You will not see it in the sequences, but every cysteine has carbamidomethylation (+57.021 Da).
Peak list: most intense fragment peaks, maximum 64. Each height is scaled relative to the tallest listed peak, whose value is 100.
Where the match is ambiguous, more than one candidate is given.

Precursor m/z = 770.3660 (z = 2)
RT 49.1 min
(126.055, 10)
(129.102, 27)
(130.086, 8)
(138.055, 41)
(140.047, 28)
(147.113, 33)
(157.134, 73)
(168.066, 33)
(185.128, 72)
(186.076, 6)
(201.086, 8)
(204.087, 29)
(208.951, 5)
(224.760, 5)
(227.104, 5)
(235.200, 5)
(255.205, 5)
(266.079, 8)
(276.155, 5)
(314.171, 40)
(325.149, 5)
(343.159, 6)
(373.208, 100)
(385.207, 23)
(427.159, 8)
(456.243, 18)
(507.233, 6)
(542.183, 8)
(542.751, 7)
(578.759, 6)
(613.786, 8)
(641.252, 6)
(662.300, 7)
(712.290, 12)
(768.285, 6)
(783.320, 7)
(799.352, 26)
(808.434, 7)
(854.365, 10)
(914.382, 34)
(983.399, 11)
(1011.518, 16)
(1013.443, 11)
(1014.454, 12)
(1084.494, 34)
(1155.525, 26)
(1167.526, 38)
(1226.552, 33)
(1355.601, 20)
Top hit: ALEAAAVDHSSDPEK (0.99)
Mods: none
Chemical formula: C64H102N18O26
Explained intensity: 72%
Order taken from the database: A1-L2, S10-D12
Ion assignments: y1 = 147.113, y2 = 276.155, y3 = 373.208, y6 = 662.300, y7 = 799.352, y8 = 914.382, y9 = 1013.443, y9^2+ = 507.233, y10 = 1084.494, y10^2+ = 542.751, y11 = 1155.525, y12 = 1226.552, y12^2+ = 613.786, y13 = 1355.601, b2 = 185.128, b3 = 314.171, b4 = 385.207, b5 = 456.243, b12 = 1167.526, y1-18 = 129.102, y1-17 = 130.086, a2 = 157.134, internal EA = 201.086, internal PE = 227.104, internal EAAA = 343.159, internal DHSS = 427.159, y9 13C = 1014.454

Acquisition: Species sampled: Nematostella vectensis. Digestion protease: trypsin. Instrument: Q Exactive (fragmentation by HCD).